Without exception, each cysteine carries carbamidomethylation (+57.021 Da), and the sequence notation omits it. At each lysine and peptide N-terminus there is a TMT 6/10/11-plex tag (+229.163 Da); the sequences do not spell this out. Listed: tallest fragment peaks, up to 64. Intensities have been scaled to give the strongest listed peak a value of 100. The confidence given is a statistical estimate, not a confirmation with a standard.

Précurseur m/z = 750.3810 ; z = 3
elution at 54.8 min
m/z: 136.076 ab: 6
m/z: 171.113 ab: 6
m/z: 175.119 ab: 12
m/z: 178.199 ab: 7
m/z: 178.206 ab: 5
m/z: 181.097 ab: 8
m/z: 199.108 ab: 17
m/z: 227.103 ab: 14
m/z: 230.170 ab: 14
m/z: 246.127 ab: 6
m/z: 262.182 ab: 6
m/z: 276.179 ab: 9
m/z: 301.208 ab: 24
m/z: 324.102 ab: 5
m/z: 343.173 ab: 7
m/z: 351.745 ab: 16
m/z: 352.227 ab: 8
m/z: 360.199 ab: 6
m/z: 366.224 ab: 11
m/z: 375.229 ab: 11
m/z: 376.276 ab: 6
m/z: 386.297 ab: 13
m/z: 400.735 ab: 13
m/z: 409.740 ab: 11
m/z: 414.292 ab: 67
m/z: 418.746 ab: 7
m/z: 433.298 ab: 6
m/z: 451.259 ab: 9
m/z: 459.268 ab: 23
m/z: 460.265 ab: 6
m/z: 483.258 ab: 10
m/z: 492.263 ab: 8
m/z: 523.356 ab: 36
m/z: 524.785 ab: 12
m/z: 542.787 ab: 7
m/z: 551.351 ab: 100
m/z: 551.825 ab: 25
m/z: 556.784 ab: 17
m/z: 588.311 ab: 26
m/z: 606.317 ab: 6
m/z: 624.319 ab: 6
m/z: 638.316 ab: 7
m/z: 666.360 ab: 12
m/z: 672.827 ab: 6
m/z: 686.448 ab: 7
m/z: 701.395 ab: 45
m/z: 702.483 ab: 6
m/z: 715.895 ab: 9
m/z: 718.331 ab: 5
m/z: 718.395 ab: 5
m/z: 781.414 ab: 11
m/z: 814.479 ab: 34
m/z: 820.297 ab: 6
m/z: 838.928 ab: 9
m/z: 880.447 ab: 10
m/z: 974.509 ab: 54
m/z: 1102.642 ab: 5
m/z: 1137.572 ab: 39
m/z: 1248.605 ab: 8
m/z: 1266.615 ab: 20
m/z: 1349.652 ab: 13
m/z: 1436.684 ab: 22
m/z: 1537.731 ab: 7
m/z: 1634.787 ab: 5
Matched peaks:
immonium Y	136.076
internal-PT-CO	171.113
y1	175.119
internal-PT-H2O	181.097
internal-PT	199.108
cleaved tag	230.170
b3 2+	276.179
b1	301.208
internal-YC	324.102
y3-NH3	343.173
y3	360.199
b5-H2O 2+	366.224
b5 2+	375.229
a2	386.297
b6-H2O 2+	409.740
b2	414.292
b6 2+	418.746
y4	459.268
b7-H2O 2+	483.258
b7 2+	492.263
a3	523.356
b3	551.351
b8 2+	556.784
y5	588.311
b9 2+	638.316
y6	701.395
b10 2+	718.331
y7	814.479
y8	974.509
y9	1137.572
y10-H2O	1248.605
y10	1266.615
y11-CH4SO	1349.652
y12-CH4SO	1436.684
y13-CH4SO	1537.731
y14-CH4SO	1634.787
Shortlist:
  ALHPTSM[Oxidation]EYCIIEVNAR - 0.99
Elemental formula: C94[13C]4H158N25[15N]O30S2; Calculated monoisotopic mass: 2248.1183 Da; From protein: Carbamoyl-phosphate synthase [ammonia], mitochondrial (Cps1, Q8C196); Position in protein: 702-718; Taxon: Mus musculus; Precursor neutral mass: 2248.121 Da; Residues the ladder does not order: P4-T5, N15-A16

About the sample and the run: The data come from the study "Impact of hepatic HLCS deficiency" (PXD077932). Biological source: Mus musculus. Conditions of this sample: run type: fraction series; material: liver; genotype: Hlcs floxed; time: 24 h fasted; tmt mix: eGFP-injected control and iCre-injected Hlcs liver knockout; fraction: 13. The enzyme used for digestion was trypsin. Instrument used: Orbitrap Fusion Lumos. Fragmentation used: HCD.